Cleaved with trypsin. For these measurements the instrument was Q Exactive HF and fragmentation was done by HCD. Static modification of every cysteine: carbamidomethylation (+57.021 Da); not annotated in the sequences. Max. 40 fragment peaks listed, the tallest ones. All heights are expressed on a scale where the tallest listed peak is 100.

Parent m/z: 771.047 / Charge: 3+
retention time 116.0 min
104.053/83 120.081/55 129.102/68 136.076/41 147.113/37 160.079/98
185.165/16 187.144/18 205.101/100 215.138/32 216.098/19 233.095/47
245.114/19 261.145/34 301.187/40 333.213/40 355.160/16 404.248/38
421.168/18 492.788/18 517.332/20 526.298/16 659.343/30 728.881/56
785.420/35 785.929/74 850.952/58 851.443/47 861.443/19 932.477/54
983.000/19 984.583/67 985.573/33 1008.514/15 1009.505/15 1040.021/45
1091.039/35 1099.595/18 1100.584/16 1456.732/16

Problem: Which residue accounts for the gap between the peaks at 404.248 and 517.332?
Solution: Observed 113.084, residue mass 113.084, matched to leucine or isoleucine (L/I).

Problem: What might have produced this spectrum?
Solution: MTNTYMLGGDKDPQEIIASVK
How sure: 99%

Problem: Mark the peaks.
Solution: {"147.113": "y1", "333.213": "y3", "404.248": "y4", "517.332": "y5", "492.788": "y9 2+", "1099.595": "y10", "728.881": "y14 2+", "785.420": "y15 2+", "850.952": "y16 2+", "932.477": "y17 2+", "983.000": "y18 2+", "1040.021": "y19 2+", "233.095": "b2", "129.102": "y1-H2O", "205.101": "a2", "216.098": "internal-TN", "355.160": "internal-PQE", "104.053": "immonium M", "136.076": "immonium Y"}

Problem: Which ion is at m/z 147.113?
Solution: Peak m/z 147.113 -> y1: the last residue (K), charge 1+.

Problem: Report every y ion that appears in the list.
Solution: y1, y3, y4, y5, y9, y10, y14, y15, y16, y17, y18 and y19.

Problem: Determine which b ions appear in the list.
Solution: b2.

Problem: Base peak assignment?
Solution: The peak at m/z 205.101 belongs to a2, i.e. the first 2 residues (MT), charge 1+, minus CO.